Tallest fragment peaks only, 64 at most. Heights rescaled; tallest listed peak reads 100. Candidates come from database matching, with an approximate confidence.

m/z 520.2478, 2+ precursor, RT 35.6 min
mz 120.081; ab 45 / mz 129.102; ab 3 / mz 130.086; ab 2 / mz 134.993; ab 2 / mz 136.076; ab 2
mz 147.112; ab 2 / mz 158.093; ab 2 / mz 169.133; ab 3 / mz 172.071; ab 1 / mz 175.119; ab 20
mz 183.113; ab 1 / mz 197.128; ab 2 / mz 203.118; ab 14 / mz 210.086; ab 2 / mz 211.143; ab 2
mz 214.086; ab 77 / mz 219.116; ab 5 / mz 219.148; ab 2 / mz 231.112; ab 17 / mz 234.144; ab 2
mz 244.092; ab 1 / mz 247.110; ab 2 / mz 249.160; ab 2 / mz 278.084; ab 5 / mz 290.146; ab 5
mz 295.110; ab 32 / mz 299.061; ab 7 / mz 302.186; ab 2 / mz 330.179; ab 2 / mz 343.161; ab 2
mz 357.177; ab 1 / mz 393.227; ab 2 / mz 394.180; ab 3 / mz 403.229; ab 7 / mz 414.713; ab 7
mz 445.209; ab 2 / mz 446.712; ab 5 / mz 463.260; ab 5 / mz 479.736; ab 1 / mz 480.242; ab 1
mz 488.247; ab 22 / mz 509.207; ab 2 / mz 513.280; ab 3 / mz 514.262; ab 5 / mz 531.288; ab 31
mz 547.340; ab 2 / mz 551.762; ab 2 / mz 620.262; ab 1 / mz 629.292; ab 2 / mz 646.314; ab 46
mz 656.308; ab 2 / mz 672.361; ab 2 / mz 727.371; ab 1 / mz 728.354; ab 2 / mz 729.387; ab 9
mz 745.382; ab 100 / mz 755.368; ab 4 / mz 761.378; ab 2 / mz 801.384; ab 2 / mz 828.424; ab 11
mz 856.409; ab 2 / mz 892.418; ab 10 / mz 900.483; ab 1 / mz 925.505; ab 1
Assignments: 175.119 (y1), 290.146 (y2), 403.229 (y3), 531.288 (y4), 646.314 (y5), 745.382 (y6), 892.418 (y7), 446.712 (y7(2+)), 295.110 (b2), 394.180 (b3), 509.207 (b4), 158.093 (y1-17), 513.280 (y4-18), 514.262 (y4-17), 629.292 (y5-17), 727.371 (y6-18), 728.354 (y6-17), 828.424 (y7-64), 414.713 (y7-64(2+)), 231.112 (b2-64), 330.179 (b3-64), 445.209 (b4-64), 488.247 (precursor-64(2+)), 219.116 (internal-M[Oxidation]V-28), 244.092 (internal-DQ), 247.110 (internal-M[Oxidation]V), 343.161 (internal-VDQ), 357.177 (internal-DQL), 120.081 (F immonium)
Candidate sequences:
* FM[Oxidation]VDQLDR (0.99)
Molecular formula: C44H70N12O15S | Calculated monoisotopic mass: 1038.4804 Da | Bonds covered: 7 of 7 | From protein: Ethanolamine-phosphate phospho-lyase (ETNPPL, Q8TBG4) | Protein positions: 424-431 | Species: Homo sapiens | Measured neutral mass: 1038.481 Da | Stretches of unproven order: none

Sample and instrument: The biological material was derived from Homo sapiens. Enzyme used for proteolysis: trypsin. The method of fragmentation was HCD.